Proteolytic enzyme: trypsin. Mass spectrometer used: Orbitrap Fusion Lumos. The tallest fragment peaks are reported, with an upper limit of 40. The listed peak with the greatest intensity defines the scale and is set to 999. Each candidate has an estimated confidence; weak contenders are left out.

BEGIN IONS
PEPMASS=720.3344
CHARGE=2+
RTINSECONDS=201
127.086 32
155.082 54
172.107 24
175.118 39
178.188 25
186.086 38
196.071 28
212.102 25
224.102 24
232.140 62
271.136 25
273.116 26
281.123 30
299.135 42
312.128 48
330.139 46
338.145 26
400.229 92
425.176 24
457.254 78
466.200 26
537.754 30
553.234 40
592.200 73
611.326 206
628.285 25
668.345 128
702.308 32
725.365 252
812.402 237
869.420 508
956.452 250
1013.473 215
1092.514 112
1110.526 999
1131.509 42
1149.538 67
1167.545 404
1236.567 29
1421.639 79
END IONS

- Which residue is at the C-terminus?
  R, arginine.

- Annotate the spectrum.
  - 175.118: y1 +R
- 232.140: y2 +G
- 400.229: y4 +PA
- 457.254: y5 +G
- 611.326: y7 +PG
- 668.345: y8 +G
- 725.365: y9 +G
- 812.402: y10 +S
- 869.420: y11 +G
- 956.452: y12 +S
- 1013.473: y13 +G
- 1110.526: y14 +P
- 1167.545: y15 +G
- 186.086: b3 +GGA
- 273.116: b4 +S
- 330.139: b5 +G
- 1092.514: y14-H2O
- 1149.538: y15-H2O
- 1236.567: y16-H2O
- 312.128: b5-H2O
- 466.200: b7-H2O
- 553.234: b8-H2O
- 127.086: int(GP-CO)
- 155.082: int(GP)
- 212.102: int(GPG)
- 299.135: int(SGPG)

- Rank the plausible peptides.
  GGASGPGSGSGGPGGPAGR
Conf.: very high

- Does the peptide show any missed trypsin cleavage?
  It has none.

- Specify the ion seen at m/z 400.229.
  The ion y4 gives the peak at m/z 400.229; it corresponds to the last 4 residues (PAGR), charge 1+.

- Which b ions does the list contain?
  b3, b4 and b5.

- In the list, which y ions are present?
  y1, y2, y4, y5, y7, y8, y9, y10, y11, y12, y13, y14 and y15.